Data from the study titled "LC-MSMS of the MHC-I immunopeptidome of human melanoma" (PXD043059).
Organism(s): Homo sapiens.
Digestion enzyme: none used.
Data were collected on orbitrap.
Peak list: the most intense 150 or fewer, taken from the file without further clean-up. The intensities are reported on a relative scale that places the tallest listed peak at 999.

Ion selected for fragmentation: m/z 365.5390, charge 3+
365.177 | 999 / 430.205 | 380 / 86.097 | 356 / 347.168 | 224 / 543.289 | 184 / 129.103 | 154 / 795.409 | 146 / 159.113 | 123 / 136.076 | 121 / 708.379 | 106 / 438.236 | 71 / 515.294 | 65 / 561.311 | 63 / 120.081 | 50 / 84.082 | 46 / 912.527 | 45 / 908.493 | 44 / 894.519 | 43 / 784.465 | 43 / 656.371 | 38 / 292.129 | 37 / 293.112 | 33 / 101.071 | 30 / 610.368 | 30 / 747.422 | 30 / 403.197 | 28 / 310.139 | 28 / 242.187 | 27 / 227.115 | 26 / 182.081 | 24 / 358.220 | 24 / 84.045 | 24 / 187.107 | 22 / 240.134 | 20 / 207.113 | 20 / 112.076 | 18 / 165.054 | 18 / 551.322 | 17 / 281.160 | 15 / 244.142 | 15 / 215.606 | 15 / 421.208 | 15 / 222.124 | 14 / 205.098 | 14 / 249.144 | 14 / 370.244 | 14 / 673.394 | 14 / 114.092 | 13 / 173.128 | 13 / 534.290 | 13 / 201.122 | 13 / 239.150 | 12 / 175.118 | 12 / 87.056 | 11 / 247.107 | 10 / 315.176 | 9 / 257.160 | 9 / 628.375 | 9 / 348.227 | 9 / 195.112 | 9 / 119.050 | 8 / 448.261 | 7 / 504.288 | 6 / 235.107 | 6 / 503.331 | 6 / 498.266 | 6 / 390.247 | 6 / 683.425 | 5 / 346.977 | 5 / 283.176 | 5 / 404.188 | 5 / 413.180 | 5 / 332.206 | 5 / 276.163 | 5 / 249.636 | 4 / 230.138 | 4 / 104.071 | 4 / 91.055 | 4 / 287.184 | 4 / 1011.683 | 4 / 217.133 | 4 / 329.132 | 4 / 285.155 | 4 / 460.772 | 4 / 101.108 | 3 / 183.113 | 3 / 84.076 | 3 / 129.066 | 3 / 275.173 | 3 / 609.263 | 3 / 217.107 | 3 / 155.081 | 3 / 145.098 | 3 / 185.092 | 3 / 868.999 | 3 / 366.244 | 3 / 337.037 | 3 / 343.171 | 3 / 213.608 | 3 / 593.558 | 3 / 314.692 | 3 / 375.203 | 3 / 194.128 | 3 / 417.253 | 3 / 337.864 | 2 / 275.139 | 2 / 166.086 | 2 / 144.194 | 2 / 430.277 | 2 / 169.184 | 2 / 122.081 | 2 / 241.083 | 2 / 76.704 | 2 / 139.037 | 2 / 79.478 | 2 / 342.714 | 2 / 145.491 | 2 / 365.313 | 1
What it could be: {"SVISFGSKNR": "90%"}
Modified residues: none
Elemental formula: C47H79N15O15
Calculated mass: 1093.5880 Da
Explained intensity: 25%
Cleavages seen: 7 of 9
From protein: Heat shock protein 105 kDa (HSPH1, Q92598)
Species: Homo sapiens
Assignments: 84.082 (immonium K-NH3), 86.097 (immonium L/I), 87.056 (immonium N), 101.108 (immonium K), 120.081 (immonium F), 159.113 (a2), 175.118 (y1), 187.107 (b2), 281.160 (y5^2), 292.129 (SFG internal), 417.253 (y3), 504.288 (y4), 534.290 (b5), 561.311 (y5), 708.379 (y6), 795.409 (y7), 908.493 (y8)